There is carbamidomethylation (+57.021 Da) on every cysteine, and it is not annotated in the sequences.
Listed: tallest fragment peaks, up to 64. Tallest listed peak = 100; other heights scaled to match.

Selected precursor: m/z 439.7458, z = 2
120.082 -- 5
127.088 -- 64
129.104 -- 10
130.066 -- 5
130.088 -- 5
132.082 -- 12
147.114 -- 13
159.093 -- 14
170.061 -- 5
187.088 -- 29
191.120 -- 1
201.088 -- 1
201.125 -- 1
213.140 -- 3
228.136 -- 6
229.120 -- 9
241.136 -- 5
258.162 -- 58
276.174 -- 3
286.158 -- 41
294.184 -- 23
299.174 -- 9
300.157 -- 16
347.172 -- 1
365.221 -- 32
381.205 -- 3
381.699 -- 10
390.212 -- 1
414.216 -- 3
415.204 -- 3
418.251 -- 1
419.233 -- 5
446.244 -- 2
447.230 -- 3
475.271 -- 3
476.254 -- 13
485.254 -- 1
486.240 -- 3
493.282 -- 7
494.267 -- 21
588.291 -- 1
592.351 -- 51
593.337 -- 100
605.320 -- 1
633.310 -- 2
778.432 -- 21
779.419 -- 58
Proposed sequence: VWVQ[Deamidated]AFK 99%
Modified residues: deamidation on Q4 | Theoretical neutral mass: 877.4698 Da | Intensity explained: 65% | From protein: Lysosome-associated membrane glycoprotein 1 (LAMP1, P11279) | Organism: Homo sapiens | Precursor neutral mass: 877.477 Da | Order not fixed by the main ion series: none
Fragment ions:
m/z 147.11: y1
m/z 294.18: y2
m/z 365.22: y3
m/z 494.27: y4
m/z 593.34: y5
m/z 779.42: y6
m/z 390.21: y6 2+
m/z 286.16: b2
m/z 129.10: y1-H2O
m/z 130.09: y1-NH3
m/z 276.17: y2-H2O
m/z 476.25: y4-H2O
m/z 381.70: y6-NH3 2+
m/z 258.16: a2
m/z 201.09: internal Q[Deamidated]A
m/z 201.13: internal VQ[Deamidated]-CO
m/z 229.12: internal VQ[Deamidated]
m/z 300.16: internal VQ[Deamidated]A
m/z 415.20: internal WVQ[Deamidated]
m/z 447.23: internal VQ[Deamidated]AF
m/z 486.24: internal WVQ[Deamidated]A
m/z 120.08: immonium F
m/z 159.09: immonium W

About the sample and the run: Taxon: Homo sapiens. Enzymatic digestion was performed using trypsin. Precursors were fragmented using HCD.